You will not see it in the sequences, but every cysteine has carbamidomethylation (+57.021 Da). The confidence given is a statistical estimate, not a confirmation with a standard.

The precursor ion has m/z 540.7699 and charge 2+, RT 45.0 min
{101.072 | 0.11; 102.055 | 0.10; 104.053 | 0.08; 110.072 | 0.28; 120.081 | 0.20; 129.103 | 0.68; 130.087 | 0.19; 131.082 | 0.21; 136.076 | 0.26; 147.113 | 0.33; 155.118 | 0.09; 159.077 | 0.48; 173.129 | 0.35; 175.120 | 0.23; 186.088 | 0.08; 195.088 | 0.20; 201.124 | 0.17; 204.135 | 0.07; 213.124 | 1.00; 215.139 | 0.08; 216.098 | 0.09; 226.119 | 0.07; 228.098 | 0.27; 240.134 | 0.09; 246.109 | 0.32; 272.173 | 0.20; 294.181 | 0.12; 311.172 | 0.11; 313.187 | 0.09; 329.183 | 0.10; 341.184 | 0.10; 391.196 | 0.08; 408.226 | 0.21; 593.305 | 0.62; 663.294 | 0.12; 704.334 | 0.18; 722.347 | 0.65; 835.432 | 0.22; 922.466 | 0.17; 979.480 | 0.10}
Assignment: TGSLEGQNFK (very high)
Chemical formula: C46H73N13O17 | Cleavages seen: 8 of 9 | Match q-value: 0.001 | Precursor neutral mass: 1079.525 Da | Termini: one end was not made by the enzyme | Residues the ladder does not order: G6-Q7
Fragment annotation: 101.07: imm(Q); 102.06: imm(E); 120.08: imm(F); 129.10: y1-H2O; 130.09: y1-NH3; 131.08: a2; 147.11: y1; 159.08: b2; 173.13: internal SL-CO; 186.09: internal GQ; 201.12: internal SL; 228.10: b3-H2O; 246.11: b3; 294.18: y2; 341.18: b4-H2O; 391.20: y3-NH3; 408.23: y3; 593.31: y5; 704.33: y6-H2O; 722.35: y6; 835.43: y7; 922.47: y8; 979.48: y9

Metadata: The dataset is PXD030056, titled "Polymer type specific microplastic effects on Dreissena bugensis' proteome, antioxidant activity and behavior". Organism: Dreissena rostriformis bugensis. Sample details: material: digestive gland. Protease: trypsin. Run on Q Exactive HF-X.